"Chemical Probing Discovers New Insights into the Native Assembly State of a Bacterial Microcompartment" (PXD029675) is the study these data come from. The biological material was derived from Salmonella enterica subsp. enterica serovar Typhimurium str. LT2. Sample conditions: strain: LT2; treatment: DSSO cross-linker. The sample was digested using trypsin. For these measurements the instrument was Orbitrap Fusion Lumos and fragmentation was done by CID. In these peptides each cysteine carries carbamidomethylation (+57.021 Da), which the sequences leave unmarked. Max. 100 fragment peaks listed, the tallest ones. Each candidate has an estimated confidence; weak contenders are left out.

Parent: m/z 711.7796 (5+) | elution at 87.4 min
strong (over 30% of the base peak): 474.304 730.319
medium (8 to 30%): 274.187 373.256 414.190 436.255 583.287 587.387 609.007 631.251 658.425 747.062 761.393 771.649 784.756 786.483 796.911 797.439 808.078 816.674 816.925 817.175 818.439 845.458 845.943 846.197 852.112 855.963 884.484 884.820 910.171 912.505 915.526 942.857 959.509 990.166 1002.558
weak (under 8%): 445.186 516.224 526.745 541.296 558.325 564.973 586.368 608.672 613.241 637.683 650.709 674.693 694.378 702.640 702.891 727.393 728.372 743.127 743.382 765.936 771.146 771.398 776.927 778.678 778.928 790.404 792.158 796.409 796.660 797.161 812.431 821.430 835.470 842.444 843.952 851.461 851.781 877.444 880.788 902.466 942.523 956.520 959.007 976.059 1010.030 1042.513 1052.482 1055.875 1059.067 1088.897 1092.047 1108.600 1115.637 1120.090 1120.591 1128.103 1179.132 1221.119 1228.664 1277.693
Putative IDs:
1) GQCVADVPPGALGAPVHASIDGIVSAISEQAITVVR	highly likely
2) GQCVADVPPGALGAPIHASIDGVVSAISEQAITVVR	less likely
Modifications: only the fixed ones; Elemental formula: C154H256N44O50S; Monoisotopic mass: 3553.8563 Da; Share of listed intensity explained: 42%; Backbone bonds with an ion: 17 of 35
Labelled peaks, taking the likeliest candidate: 274.187 -> y2, 373.256 -> y3, 436.255 -> int. PPGAL, 445.186 -> b4, 474.304 -> y4, 516.224 -> b5, 558.325 -> y10^2+, 587.387 -> y5, 613.241 -> b6-H2O, 631.251 -> b6, 658.425 -> y6, 730.319 -> b7, 786.483 -> y7, 797.439 -> y24^3+, 910.171 -> y28^3+, 915.526 -> y8, 942.523 -> y29^3+, 942.857 -> y29^3+ M+1, 956.520 -> y19-NH3^2+, 1002.558 -> y9, 1052.482 -> b11, 1092.047 -> b23^2+, 1115.637 -> y10